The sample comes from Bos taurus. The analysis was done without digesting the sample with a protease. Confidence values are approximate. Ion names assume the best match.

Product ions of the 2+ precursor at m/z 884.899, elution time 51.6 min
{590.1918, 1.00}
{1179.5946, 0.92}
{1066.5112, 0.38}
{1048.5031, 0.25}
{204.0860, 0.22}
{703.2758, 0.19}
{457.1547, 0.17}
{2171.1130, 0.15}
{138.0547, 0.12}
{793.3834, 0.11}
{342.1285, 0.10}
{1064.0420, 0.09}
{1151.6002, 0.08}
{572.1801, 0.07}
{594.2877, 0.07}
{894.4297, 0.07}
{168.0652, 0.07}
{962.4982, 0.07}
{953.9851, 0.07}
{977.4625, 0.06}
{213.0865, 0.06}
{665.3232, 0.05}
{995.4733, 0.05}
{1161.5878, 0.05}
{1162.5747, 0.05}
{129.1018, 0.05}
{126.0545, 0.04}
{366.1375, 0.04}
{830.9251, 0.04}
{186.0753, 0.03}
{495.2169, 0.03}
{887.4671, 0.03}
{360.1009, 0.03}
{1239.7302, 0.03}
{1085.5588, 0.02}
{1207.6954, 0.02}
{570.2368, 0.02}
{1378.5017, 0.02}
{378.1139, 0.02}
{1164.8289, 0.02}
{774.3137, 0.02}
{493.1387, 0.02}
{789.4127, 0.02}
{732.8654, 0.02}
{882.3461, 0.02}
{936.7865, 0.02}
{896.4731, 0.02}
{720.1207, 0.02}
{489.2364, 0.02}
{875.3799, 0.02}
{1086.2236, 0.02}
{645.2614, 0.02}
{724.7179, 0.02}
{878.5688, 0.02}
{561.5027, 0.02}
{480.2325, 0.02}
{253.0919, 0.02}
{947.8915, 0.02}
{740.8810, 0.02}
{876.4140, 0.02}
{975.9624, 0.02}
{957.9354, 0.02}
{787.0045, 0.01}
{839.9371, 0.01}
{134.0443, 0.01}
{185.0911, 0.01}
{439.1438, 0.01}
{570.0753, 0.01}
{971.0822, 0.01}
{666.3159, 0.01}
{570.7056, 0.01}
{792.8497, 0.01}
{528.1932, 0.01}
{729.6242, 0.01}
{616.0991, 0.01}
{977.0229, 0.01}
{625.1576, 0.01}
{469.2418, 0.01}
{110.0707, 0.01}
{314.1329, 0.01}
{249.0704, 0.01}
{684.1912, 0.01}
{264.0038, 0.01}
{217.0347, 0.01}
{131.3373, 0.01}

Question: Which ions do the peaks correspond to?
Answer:
- 134.0443: y1
- 249.0704: y2
- 378.1139: y3
- 493.1387: y4
- 590.1918: y5
- 703.2758: y6
- 774.3137: y7
- 253.0919: b2
- 495.2169: b4
- 594.2877: b5
- 665.3232: b6
- 793.3834: b7
- 894.4297: b8
- 995.4733: b9
- 1066.5112: b10
- 1179.5946: b11
- 360.1009: y3-H2O
- 572.1801: y5-H2O
- 876.4140: b8-H2O
- 977.4625: b9-H2O
- 489.2364: b9-H2O^2
- 1048.5031: b10-H2O
- 1161.5878: b11-H2O
- 1162.5747: b11-NH3
- 1151.6002: a11
- 185.0911: internal PD-CO
- 213.0865: internal PD
- 342.1285: internal PDE
- 457.1547: internal PDED
- 110.0707: imm(H)

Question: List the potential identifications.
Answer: HDLEVAQTTALPDEDD
Probability: 99%

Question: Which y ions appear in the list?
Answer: y1, y2, y3, y4, y5, y6 and y7.

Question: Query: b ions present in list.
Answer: b2, b4, b5, b6, b7, b8, b9, b10 and b11.

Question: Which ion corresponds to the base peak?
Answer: mz=590.1918; ion=y5; description=the last 5 residues (PDEDD), charge 1+

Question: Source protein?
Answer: GTP-binding nuclear protein Ran (RAN, Q3T054), residues 199 to 214.